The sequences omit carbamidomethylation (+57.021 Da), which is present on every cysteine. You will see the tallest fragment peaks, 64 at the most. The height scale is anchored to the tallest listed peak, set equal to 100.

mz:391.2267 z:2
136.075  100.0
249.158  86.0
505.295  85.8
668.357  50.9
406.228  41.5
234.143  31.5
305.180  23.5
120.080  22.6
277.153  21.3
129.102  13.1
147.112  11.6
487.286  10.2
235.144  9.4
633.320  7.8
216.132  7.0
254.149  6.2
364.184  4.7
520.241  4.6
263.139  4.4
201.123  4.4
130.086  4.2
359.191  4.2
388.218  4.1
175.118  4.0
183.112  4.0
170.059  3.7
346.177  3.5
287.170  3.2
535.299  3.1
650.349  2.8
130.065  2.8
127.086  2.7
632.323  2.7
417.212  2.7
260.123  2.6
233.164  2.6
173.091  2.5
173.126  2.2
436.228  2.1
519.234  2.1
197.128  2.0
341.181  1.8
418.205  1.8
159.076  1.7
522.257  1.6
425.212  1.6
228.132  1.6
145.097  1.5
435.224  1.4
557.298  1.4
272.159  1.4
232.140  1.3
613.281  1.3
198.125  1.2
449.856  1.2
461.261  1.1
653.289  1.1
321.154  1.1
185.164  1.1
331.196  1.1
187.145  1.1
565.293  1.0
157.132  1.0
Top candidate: LYVTASK
Confidence: 99%
Competing matches: none
Formula: C36H60N8O11 | Error: +0.9 ppm | Explained intensity: 86% | Cleavages seen: 6 of 6 | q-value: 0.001 | Protein match: Cleavage stimulation factor 50 kDa subunit (cpf-1, Q19864) | Position in protein: 273-279 | Measured neutral mass: 780.439 Da | Residues the ladder does not order: none
Peaks accounted for: 129.102 y1-H2O, 130.086 y1-NH3, 136.075 Y immonium, 145.097 int TA-CO, 147.112 y1, 159.076 int AS, 173.091 int TA, 173.126 int VT-CO, 183.112 int VT-H2O, 201.123 int VT, 216.132 y2-H2O, 234.143 y2, 235.144 int YV-CO, 249.158 a2, 254.149 int VTA-H2O, 260.123 int TAS, 263.139 int YV, 272.159 int VTA, 277.153 b2, 287.170 y3-H2O, 305.180 y3, 346.177 int YVT-H2O, 359.191 int VTAS, 364.184 int YVT, 388.218 y4-H2O, 406.228 y4, 435.224 int YVTA, 487.286 y5-H2O, 505.295 y5, 650.349 y6-H2O, 668.357 y6

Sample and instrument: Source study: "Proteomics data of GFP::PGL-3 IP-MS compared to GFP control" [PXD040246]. Source organism: Caenorhabditis elegans. Proteolysis was carried out with trypsin. Which instrument and fragmentation? Orbitrap Exploris 480 and HCD.